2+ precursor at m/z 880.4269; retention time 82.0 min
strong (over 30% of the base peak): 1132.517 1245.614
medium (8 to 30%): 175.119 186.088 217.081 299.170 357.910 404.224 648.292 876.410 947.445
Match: TDLNAINAALDEDTQR 99%
Modified residues: none
Formula: C71H118N22O30
Calculated monoisotopic mass: 1758.8384 Da
Precursor error: +0.5 ppm
Explained intensity: 96%
Cleavages seen: 8 of 15
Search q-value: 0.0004
Observed mass: 1758.839 Da
Peak labels: 175.119 y1, 186.088 NA internal, 217.081 b2, 299.170 LNA internal, 404.224 y3, 648.292 y5, 876.410 y7, 947.445 y8, 1132.517 y10, 1245.614 y11

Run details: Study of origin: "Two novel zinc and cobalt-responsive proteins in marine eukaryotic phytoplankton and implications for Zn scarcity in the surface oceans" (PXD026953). Recorded for this sample: organism: Thalassiosira pseudonana; strain: CCMP1335; material: whole cells; treatment: cobalt added (no zinc); time: log phase; medium: EDTA-buffered trace metal seawater medium. Proteins were subjected to digestion with trypsin. The mass spectrometer was Q Exactive.